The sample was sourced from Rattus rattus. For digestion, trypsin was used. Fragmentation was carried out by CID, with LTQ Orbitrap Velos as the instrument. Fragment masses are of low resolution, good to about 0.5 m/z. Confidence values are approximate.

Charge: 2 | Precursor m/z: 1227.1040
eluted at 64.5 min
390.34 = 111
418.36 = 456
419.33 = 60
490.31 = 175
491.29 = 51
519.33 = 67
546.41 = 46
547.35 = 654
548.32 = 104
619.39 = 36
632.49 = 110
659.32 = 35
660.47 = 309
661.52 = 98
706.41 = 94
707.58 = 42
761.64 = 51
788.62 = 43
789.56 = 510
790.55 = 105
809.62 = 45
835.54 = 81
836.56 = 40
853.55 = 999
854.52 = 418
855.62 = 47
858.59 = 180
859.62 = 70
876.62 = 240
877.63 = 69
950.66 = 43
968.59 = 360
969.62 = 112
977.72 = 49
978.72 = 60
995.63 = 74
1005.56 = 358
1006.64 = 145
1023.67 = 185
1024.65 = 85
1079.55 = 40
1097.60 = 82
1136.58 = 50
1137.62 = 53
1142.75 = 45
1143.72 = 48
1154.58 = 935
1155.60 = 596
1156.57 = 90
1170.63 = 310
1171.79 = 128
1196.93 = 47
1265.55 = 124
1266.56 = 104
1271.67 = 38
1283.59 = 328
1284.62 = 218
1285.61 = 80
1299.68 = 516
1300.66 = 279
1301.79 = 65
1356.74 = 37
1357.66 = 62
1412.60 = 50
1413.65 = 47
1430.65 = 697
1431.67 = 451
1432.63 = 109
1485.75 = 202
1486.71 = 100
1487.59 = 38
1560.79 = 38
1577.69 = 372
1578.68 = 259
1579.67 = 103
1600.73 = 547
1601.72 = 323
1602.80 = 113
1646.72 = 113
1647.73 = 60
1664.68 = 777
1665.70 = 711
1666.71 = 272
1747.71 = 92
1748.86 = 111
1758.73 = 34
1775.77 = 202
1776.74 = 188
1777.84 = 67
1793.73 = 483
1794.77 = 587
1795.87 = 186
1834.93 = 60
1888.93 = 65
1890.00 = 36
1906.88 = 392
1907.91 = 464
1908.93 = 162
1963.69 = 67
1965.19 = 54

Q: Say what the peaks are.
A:
- 490.31: y4+
- 619.39: y5+ +E
- 706.41: y6+ +S
- 853.55: y7+ +F
- 968.59: y8+ +D
- 1097.60: y9+ +E
- 1154.58: y10+ +G
- 1283.59: y11+ +E
- 1430.65: y12+ +F
- 1577.69: y13+ +F
- 1664.68: y14+ +S
- 1793.73: y15+ +E
- 1906.88: y16+ +I
- 418.36: b1+ +(+304.21)-I
- 547.35: b2+ +E
- 660.47: b3+ +I
- 876.62: b5+ +ES
- 1023.67: b6+ +F
- 1170.63: b7+ +F
- 1299.68: b8+ +E
- 1356.74: b9+ +G
- 1485.75: b10+ +E
- 1600.73: b11+ +D
- 1747.71: b12+ +F
- 1834.93: b13+ +S
- 835.54: y7-H2O+
- 1079.55: y9-H2O+
- 1136.58: y10-H2O+
- 1137.62: y10-NH3+
- 1265.55: y11-H2O+
- 1412.60: y12-H2O+
- 1560.79: y13-NH3+
- 1646.72: y14-H2O+
- 1775.77: y15-H2O+
- 1888.93: y16-H2O+
- 858.59: b5-H2O+
- 1005.56: b6-H2O+
- 390.34: a1+
- 519.33: a2+
- 632.49: a3+
- 995.63: a6+
- 1142.75: a7+
- 1271.67: a8+
- 789.56: b4+ or y13++
- 419.33: b1+ isotope
- 491.29: y4+ isotope
- 548.32: b2+ isotope
- 661.52: b3+ isotope
- 707.58: y6+ isotope
- 836.56: y7-H2O+ isotope
- 854.52: y7+ isotope
- 859.62: b5-H2O+ isotope
- 877.63: b5+ isotope
- 969.62: y8+ isotope
- 1006.64: b6-H2O+ isotope
- 1024.65: b6+ isotope
- 1155.60: y10+ isotope
- 1171.79: b7+ isotope
- 1284.62: y11+ isotope
- 1300.66: b8+ isotope
- 1431.67: y12+ isotope
- 1486.71: b10+ isotope
- 1578.68: y13+ isotope
- 1601.72: b11+ isotope
- 1665.70: y14+ isotope
- 1748.86: b12+ isotope
- 1794.77: y15+ isotope
- 1890.00: y16-H2O+ isotope
- 1907.91: y16+ isotope

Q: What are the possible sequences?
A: (+304.21)-IEIESFFEGEDFSETLTR, almost certain

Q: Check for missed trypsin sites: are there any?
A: The peptide contains none.